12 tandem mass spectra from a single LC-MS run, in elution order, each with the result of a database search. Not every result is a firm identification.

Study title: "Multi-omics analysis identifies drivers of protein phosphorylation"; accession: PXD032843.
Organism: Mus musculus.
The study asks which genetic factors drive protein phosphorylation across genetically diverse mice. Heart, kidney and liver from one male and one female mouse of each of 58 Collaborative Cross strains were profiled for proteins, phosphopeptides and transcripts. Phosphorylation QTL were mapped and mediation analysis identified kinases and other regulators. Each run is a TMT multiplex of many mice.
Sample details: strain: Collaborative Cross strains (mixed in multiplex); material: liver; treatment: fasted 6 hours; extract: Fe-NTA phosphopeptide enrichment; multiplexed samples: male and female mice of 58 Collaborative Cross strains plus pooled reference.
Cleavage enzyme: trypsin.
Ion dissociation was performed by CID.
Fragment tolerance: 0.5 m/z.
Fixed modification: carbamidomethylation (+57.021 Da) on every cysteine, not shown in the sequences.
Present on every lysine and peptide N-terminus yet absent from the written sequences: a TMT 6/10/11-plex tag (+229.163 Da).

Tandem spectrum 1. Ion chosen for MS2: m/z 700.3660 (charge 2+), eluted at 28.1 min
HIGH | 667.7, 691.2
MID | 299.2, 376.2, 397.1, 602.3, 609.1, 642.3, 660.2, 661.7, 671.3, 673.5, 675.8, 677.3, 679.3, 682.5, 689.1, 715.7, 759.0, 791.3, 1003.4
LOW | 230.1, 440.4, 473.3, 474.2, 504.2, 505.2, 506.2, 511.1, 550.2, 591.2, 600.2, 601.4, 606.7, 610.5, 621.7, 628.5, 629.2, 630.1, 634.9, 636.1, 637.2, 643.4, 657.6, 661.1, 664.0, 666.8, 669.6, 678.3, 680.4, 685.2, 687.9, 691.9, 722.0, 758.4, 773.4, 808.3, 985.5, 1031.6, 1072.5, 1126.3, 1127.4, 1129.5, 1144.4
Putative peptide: S(+79.97)PDLSSQK
Estimated probability: 99%
Theoretical neutral mass: 1398.7162 Da | Precursor error: +0.9 ppm | Bonds covered: 6 of 7 | Taxon: Mus musculus
Labelled peaks:
m/z 376.2: y1
m/z 397.1: b1
m/z 504.2: y2
m/z 511.1: b3-H3PO4
m/z 591.2: y3
m/z 609.1: b3
m/z 691.2: parent-H2O^2
m/z 722.0: b4
m/z 773.4: y5-H2O
m/z 791.3: y5
m/z 985.5: y7-H2O
m/z 1003.4: y7

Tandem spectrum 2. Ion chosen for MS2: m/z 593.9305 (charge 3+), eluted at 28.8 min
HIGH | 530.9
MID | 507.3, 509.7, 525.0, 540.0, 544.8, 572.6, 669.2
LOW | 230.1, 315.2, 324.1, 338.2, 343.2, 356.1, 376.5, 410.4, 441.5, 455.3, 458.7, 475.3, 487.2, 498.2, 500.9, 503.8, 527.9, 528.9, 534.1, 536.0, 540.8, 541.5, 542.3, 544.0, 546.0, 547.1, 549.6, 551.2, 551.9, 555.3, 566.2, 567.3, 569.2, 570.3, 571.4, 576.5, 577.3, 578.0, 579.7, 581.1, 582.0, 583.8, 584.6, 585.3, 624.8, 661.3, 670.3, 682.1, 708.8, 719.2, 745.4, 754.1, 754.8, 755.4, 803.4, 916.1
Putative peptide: IPCS(+79.97)PPHTM(+15.99)GSDR
Estimated probability: 99%
Theoretical neutral mass: 1778.7684 Da | Precursor error: +0.7 ppm | Bonds covered: 5 of 12 | Taxon: Mus musculus
Labelled peaks:
m/z 315.2: a1
m/z 343.2: b1
m/z 410.4: y7^2
m/z 458.7: y8^2
m/z 500.9: b7-H3PO4^2
m/z 507.3: y9^2
m/z 572.6: a3
m/z 624.8: b9-H3PO4^2
m/z 669.2: b4-H3PO4
m/z 670.3: b4-H3PO4 M+1
m/z 719.2: y12^2
m/z 803.4: b12^2

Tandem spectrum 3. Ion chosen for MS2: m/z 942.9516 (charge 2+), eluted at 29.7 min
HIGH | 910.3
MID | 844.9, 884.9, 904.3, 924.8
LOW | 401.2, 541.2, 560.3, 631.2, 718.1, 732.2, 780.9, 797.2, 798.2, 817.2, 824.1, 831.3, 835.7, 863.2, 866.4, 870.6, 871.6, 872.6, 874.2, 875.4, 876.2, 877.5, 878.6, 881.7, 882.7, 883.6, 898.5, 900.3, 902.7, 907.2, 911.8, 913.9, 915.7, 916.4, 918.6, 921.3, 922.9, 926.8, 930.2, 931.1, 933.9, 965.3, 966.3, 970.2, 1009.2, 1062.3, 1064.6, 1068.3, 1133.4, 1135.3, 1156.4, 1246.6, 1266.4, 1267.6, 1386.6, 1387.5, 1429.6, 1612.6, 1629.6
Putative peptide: QSGESVSSAALGT(+79.97)PER
Estimated probability: 99%
Theoretical neutral mass: 1883.8829 Da | Precursor error: +3.1 ppm | Bonds covered: 8 of 15 | Taxon: Mus musculus
Labelled peaks:
m/z 401.2: y3
m/z 541.2: y5-H3PO4
m/z 631.2: b4
m/z 718.1: b5
m/z 817.2: b6
m/z 876.2: y8-H2O
m/z 904.3: b7
m/z 933.9: parent-H2O^2
m/z 1062.3: b9
m/z 1133.4: b10
m/z 1246.6: b11
m/z 1386.6: b13-H3PO4
m/z 1387.5: b13-H3PO4 M+1
m/z 1429.6: y15-H3PO4
m/z 1612.6: b15-H3PO4

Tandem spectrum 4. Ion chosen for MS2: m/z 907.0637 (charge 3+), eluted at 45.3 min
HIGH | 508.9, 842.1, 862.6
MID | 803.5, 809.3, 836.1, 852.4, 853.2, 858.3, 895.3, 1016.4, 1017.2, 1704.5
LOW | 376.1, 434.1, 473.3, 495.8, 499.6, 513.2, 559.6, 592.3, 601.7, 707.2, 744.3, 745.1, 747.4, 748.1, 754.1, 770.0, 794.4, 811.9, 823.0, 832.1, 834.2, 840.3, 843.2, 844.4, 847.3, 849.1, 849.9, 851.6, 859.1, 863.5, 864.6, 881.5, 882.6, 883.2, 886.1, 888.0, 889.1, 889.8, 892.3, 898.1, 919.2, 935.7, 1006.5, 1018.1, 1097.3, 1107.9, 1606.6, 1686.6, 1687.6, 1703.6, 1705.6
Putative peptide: GNSELS(+79.97)EAENM(+15.99)DTPPDDESK
Estimated probability: 50%
Alternative assignments: GNS(+79.97)ELSEAENM(+15.99)DTPPDDESK (40%)
Taxon: Mus musculus
Labelled peaks for the leading candidate:
m/z 376.1: y1
m/z 508.9: y7^2
m/z 559.6: y8^2
m/z 592.3: y3
m/z 744.3: b11^2
m/z 747.4: y11^2
m/z 803.5: b13-H3PO4^2 or y12-NH3^2
m/z 811.9: y12^2
m/z 847.3: y13^2
m/z 852.4: b13^2 or b14-H3PO4^2
m/z 1016.4: y7
m/z 1017.2: y7 M+1
m/z 1097.3: b8
m/z 1703.6: b13

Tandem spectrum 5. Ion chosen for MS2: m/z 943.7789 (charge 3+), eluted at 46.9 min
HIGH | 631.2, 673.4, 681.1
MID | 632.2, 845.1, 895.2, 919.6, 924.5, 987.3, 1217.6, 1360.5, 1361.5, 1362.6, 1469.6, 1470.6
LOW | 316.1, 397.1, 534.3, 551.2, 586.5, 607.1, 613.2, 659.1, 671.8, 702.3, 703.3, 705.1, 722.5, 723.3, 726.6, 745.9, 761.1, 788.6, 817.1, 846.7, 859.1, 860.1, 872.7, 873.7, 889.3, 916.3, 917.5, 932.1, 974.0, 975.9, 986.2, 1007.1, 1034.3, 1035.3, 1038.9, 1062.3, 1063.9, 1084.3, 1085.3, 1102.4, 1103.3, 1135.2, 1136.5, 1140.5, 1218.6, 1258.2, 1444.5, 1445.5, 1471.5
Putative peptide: S(+79.97)PGPGPGPGAGAGAEPGATGGSSHFISSR
Estimated probability: 90%
Theoretical neutral mass: 2828.3082 Da | Precursor error: +2.4 ppm | Bonds covered: 8 of 28 | Taxon: Mus musculus
Labelled peaks:
m/z 397.1: b1
m/z 551.2: b3
m/z 681.1: y14^2
m/z 705.1: b5
m/z 845.1: y18^2
m/z 859.1: b7
m/z 889.3: b19-H2O^2
m/z 986.2: y22^2
m/z 1034.3: y10
m/z 1035.3: y10 M+1
m/z 1084.3: b10
m/z 1360.5: y14
m/z 1469.6: b15

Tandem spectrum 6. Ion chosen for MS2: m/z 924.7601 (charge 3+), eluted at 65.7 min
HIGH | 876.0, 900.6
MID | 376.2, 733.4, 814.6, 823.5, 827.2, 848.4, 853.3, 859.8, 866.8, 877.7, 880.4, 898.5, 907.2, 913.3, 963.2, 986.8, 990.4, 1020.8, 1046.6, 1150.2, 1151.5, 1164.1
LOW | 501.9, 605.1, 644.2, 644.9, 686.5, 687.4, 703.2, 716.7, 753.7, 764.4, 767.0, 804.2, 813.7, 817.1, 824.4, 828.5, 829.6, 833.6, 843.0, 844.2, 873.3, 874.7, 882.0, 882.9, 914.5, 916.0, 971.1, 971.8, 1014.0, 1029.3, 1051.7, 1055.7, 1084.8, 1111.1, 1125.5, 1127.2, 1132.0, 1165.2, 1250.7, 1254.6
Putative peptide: VMS(+79.97)SSNPDLTGSHCAADEEVK
Estimated probability: 35%
Alternative assignments: VMSSS(+79.97)NPDLTGSHCAADEEVK (35%); VMSS(+79.97)SNPDLTGSHCAADEEVK (30%)
Taxon: Mus musculus
Labelled peaks for the leading candidate:
m/z 376.2: y1
m/z 733.4: y4
m/z 767.0: y12^2
m/z 823.5: y13^2
m/z 843.0: b14-H3PO4^2
m/z 848.4: y5
m/z 963.2: b16^2
m/z 990.4: y7
m/z 1020.8: b17^2 or y17-H2O^2
m/z 1084.8: b18^2
m/z 1150.2: b20-H3PO4^2

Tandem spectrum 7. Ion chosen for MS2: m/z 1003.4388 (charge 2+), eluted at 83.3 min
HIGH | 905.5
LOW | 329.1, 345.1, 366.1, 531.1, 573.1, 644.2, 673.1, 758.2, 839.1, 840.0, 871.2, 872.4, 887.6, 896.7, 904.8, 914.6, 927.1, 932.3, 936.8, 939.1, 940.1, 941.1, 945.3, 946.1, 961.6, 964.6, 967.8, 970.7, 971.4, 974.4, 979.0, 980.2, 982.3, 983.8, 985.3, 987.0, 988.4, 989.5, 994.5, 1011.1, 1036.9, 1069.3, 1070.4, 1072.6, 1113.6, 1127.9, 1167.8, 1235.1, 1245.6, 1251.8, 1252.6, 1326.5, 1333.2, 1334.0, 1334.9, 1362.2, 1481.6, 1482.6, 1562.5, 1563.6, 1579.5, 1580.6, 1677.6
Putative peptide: DSVINLS(+79.97)ES(+79.97)VEDGPR
Estimated probability: 90%
Theoretical neutral mass: 2004.8645 Da | Precursor error: -0.7 ppm | Bonds covered: 1 of 14 | Taxon: Mus musculus
Labelled peaks:
m/z 329.1: y3
m/z 1579.5: b12-H3PO4
m/z 1580.6: b12-H3PO4 M+1
m/z 1677.6: b12

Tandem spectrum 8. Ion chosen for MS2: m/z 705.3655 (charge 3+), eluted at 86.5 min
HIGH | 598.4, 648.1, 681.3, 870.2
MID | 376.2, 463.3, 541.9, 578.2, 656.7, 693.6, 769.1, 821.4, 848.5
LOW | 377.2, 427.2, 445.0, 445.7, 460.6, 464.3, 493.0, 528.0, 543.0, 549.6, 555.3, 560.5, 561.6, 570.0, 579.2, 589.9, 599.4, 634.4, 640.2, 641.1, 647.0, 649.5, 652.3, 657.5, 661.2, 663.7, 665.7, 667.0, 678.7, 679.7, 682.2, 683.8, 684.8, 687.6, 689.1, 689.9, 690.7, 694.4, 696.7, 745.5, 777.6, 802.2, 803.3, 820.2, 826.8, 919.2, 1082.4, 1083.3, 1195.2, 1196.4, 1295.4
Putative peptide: QSQS(+79.97)QDVLVLEDSK
Estimated probability: 50%
Alternative assignments: QS(+79.97)QSQDVLVLEDSK (50%)
Taxon: Mus musculus
Labelled peaks for the leading candidate:
m/z 376.2: y1
m/z 377.2: y1 M+1
m/z 427.2: b2-H2O
m/z 463.3: y2
m/z 464.3: y2 M+1
m/z 541.9: b7^2
m/z 578.2: y3
m/z 579.2: y3 M+1
m/z 598.4: b8^2
m/z 648.1: b9^2
m/z 769.1: b11^2
m/z 820.2: y5
m/z 870.2: b13^2
m/z 1082.4: b7

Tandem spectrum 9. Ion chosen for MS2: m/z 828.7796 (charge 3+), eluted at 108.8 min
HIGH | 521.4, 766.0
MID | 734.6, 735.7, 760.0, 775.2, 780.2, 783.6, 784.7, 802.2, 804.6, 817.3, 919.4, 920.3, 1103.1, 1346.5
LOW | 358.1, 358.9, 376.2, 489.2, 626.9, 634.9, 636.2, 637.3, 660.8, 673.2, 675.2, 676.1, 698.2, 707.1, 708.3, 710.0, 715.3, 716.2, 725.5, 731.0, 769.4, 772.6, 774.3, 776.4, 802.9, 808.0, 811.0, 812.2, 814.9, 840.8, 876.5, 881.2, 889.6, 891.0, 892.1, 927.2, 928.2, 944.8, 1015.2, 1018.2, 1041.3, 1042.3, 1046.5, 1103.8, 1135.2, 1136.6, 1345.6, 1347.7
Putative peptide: QKPCS(+79.97)PLSEPDAFLK
Estimated probability: 98%
Theoretical neutral mass: 2483.3104 Da | Precursor error: +2.6 ppm | Bonds covered: 8 of 14 | Taxon: Mus musculus
Labelled peaks:
m/z 376.2: y1
m/z 489.2: y2
m/z 521.4: b5-H3PO4^2
m/z 636.2: y3
m/z 673.2: y10^2
m/z 675.2: b7^2
m/z 698.2: b2-NH3
m/z 707.1: y4
m/z 708.3: y4 M+1
m/z 715.3: b2
m/z 716.2: b2 M+1
m/z 734.6: b9-H3PO4^2
m/z 774.3: b9-H2O^2
m/z 783.6: b9^2
m/z 919.4: y6
m/z 920.3: y6 M+1
m/z 1015.2: y14-H3PO4^2
m/z 1041.3: b5-H3PO4
m/z 1042.3: b5-H3PO4 M+1
m/z 1345.6: y10

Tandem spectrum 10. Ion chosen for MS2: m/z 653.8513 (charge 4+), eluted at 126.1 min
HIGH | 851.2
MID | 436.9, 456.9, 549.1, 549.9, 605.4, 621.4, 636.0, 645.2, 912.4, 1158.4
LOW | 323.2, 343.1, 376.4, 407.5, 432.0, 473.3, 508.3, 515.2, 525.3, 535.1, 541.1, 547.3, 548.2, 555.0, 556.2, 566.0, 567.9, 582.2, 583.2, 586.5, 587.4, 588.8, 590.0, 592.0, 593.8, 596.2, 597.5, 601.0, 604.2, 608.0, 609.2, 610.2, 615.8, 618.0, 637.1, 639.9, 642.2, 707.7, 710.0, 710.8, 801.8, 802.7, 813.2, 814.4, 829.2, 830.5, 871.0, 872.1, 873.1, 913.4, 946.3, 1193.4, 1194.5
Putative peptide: EGVLGQVPLAPPQPGAPPS(+79.97)PAPAR
Estimated probability: 90%
Theoretical neutral mass: 2611.3726 Da | Precursor error: +1.3 ppm | Bonds covered: 7 of 23 | Taxon: Mus musculus
Labelled peaks:
m/z 343.1: y3
m/z 436.9: y8^2
m/z 456.9: b7^2
m/z 515.2: b3
m/z 549.1: y11^2
m/z 604.2: y12-H2O^2
m/z 610.2: b4-H2O
m/z 710.8: y14^2
m/z 801.8: y17-H3PO4^2
m/z 813.2: b6
m/z 814.4: b6 M+1
m/z 851.2: y17^2
m/z 871.0: b16^2
m/z 872.1: y8
m/z 873.1: y8 M+1
m/z 912.4: b7
m/z 913.4: b7 M+1
m/z 1193.4: b10

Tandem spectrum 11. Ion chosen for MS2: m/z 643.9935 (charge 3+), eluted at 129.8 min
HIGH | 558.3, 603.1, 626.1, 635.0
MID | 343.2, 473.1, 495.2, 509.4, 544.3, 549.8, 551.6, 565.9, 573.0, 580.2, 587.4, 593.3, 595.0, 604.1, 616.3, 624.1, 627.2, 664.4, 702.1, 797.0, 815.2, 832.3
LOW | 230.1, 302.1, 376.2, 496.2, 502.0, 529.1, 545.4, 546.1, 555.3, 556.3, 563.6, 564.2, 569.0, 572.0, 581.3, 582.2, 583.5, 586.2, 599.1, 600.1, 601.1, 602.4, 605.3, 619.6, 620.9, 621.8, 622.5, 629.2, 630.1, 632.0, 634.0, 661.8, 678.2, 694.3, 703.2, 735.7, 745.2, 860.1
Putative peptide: IPGT(+79.97)PGPWLVPSEDR
Estimated probability: 90%
Theoretical neutral mass: 1928.9600 Da | Precursor error: -0.7 ppm | Bonds covered: 6 of 14 | Taxon: Mus musculus
Labelled peaks:
m/z 343.2: b1
m/z 509.4: b8-H3PO4^2
m/z 549.8: y9^2
m/z 558.3: b8^2
m/z 565.9: b9-H3PO4^2
m/z 580.2: b4-H3PO4
m/z 581.3: b4-H3PO4 M+1
m/z 586.2: y5-NH3
m/z 603.1: y5
m/z 604.1: y5 M+1
m/z 664.4: b10^2
m/z 678.2: b4
m/z 702.1: y6
m/z 703.2: y6 M+1
m/z 745.2: y14-H3PO4^2
m/z 815.2: y7
m/z 832.3: b6

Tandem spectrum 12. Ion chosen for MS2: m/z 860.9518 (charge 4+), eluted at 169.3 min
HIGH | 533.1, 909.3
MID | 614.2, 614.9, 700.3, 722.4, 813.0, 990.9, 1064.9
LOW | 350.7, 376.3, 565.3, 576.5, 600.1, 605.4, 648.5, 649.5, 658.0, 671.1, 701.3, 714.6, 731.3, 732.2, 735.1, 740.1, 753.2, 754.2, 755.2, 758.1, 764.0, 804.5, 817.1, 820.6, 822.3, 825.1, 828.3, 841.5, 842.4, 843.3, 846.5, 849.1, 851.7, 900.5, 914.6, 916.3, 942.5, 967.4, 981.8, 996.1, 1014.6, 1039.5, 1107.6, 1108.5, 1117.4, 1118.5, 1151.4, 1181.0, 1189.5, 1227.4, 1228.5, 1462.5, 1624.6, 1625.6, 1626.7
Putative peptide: TSASLS(+79.97)SANVSFYPPPSSSLSPPGLPNLK
Estimated probability: 20%
Alternative assignments: TSAS(+79.97)LSSANVSFYPPPSSSLSPPGLPNLK (20%); TS(+79.97)ASLSSANVSFYPPPSSSLSPPGLPNLK (20%); TSASLSS(+79.97)ANVSFYPPPSSSLSPPGLPNLK (15%)
Labelled peaks for the leading candidate:
m/z 350.7: y4^2
m/z 376.3: y1
m/z 533.1: y8^2
m/z 614.2: b10^2
m/z 700.3: y4
m/z 701.3: y4 M+1
m/z 828.3: a6
m/z 909.3: y16^2
m/z 916.3: b8-H3PO4
m/z 967.4: y7
m/z 990.9: y17^2
m/z 1014.6: b8
m/z 1107.6: y19^2
m/z 1189.5: b21^2
m/z 1227.4: b10
m/z 1624.6: b13
m/z 1625.6: b13 M+1